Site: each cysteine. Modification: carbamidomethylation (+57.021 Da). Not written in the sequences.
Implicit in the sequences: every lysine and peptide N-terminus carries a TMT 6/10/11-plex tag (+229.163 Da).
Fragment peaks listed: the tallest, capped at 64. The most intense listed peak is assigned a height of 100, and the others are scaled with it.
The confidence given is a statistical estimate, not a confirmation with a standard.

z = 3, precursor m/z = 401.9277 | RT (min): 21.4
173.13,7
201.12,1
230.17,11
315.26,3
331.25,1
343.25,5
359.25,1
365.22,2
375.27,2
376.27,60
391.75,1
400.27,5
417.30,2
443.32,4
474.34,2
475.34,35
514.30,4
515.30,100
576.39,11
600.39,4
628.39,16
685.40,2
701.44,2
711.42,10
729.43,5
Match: IGDITVK
ID confidence: 98%
PTMs: only the fixed ones; Chemical formula: C49[13C]8H100N10[15N]2O15; Calculated mass: 1202.7640 Da; Mass error: -2.3 ppm; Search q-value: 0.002; Protein match: Aspartic-type endopeptidase-like protein (CTHT_0016370, G0S288); Protein's organism: Chaetomium thermophilum; Neutral mass: 1202.761 Da; Stretches of unproven order: none
Fragment annotation: 515.30 = b3, 376.27 = y1, 475.34 = y2, 628.39 = b4, 230.17 = cleaved tag, 576.39 = y3, 711.42 = b5-H2O, 173.13 = TV-CO internal, 729.43 = b5, 400.27 = b2, 343.25 = b1, 600.39 = a4, 315.26 = a1, 701.44 = a5, 359.25 = y1-NH3, 201.12 = TV internal

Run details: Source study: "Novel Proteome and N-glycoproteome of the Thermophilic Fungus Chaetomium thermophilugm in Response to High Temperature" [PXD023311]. Organism: Thermochaetoides thermophila. Sample details: strain: CGMCC 3.17990; material: mycelium; medium: CCM medium; time: 3 days growth; temperature: 30, 50 and 55 °C mixed in one TMT set; fraction: 10. Enzyme: trypsin. Instrument: Q Exactive Plus, HCD.